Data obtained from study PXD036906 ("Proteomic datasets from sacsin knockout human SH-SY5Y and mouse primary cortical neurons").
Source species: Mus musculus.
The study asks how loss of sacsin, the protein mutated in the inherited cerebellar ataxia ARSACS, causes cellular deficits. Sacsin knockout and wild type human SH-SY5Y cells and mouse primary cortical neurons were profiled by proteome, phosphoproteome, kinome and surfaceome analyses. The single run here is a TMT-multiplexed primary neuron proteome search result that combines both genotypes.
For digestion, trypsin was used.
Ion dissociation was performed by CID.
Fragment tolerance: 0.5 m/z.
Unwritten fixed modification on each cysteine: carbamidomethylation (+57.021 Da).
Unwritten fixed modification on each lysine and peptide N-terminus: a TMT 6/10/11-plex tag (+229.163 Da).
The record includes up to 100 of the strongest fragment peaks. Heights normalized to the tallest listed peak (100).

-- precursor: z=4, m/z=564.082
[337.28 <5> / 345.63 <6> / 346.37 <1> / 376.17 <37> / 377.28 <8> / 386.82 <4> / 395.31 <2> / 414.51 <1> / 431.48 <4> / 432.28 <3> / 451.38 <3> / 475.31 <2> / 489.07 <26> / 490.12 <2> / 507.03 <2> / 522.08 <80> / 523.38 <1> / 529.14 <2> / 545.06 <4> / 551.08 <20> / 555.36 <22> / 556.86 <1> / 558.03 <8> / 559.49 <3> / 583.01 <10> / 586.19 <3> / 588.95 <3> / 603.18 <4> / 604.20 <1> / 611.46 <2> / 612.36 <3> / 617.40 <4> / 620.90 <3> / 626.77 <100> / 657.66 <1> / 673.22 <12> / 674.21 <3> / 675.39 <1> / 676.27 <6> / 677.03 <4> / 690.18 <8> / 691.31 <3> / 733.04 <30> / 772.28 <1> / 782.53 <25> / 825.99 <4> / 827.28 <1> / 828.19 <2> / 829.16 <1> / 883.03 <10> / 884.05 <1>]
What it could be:
1) YKQETDQLVSNLK (confidence 99%)
PTMs: only the fixed ones
Elemental formula: C92[13C]12H172N21[15N]3O30
Theoretical neutral mass: 2252.2985 Da
Intensity explained: 39%
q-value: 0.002
From protein: Unconventional myosin-Va (Myo5a, Q99104)
Location: 1016-1028
Protein's organism: Mus musculus
Observed mass: 2252.299 Da
Order taken from the database: Y1-D6
Assigned peaks: 376.17 y1, 733.04 b8++, 489.07 y2, 782.53 b9++, 673.22 y4-NH3, 883.03 b11++, 690.18 y4, 377.28 y1 M+1, 345.63 y4++, 676.27 b7++, 825.99 b10++, 603.18 y3, 674.21 y4-NH3 M+1, 691.31 y4 M+1, 586.19 y3-NH3, 612.36 b6++, 490.12 y2 M+1, 604.20 y3 M+1